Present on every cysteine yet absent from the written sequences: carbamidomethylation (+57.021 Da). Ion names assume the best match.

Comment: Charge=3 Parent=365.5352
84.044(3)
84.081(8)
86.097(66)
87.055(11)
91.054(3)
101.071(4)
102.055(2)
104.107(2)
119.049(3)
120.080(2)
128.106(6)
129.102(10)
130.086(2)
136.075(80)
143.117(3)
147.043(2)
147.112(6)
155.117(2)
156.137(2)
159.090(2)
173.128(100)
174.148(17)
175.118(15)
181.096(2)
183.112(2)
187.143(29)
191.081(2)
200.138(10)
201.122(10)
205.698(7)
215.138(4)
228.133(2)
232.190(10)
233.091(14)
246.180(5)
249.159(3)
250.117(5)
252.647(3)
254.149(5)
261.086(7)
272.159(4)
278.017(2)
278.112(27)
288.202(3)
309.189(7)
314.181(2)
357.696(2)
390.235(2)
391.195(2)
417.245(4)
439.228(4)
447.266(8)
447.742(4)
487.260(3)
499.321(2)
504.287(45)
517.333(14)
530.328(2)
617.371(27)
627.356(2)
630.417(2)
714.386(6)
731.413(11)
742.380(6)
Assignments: 175.118 = y1 | 447.266 = y4 | 504.287 = y5 | 252.647 = y5^2 | 617.371 = y6 | 309.189 = y6^2 | 731.413 = y7 | 447.742 = y8^2 | 201.122 = b2 | 487.260 = y5-17 | 714.386 = y7-17 | 357.696 = y7-17^2 | 439.228 = y8-17^2 | 183.112 = b2-18 | 173.128 = a2 | 200.138 = NL-28 internal | 228.133 = NL internal | 250.117 = YN-28 internal | 278.112 = YN internal | 391.195 = LYN internal | 84.081 = Imm-K-17 | 86.097 = Imm-L/I | 87.055 = Imm-N | 136.075 = Imm-Y
Potential peptides: {"SLYNLGGSKR": "near certain"}
Modifications: none; Monoisotopic mass: 1093.5880 Da; Error: -3.9 ppm; Explained intensity: 69%; Bonds covered: 6 of 9; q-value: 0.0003; Protein match: Keratin, type II cytoskeletal 5 (KRT5, P13647); Measured neutral mass: 1093.584 Da

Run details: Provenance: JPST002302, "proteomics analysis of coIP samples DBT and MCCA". The sample comes from Mus musculus. Conditions of this sample: treatment: anti-DBT antibody pull-down. Protease: trypsin. Acquisition details: instrument Q Exactive, fragmentation HCD.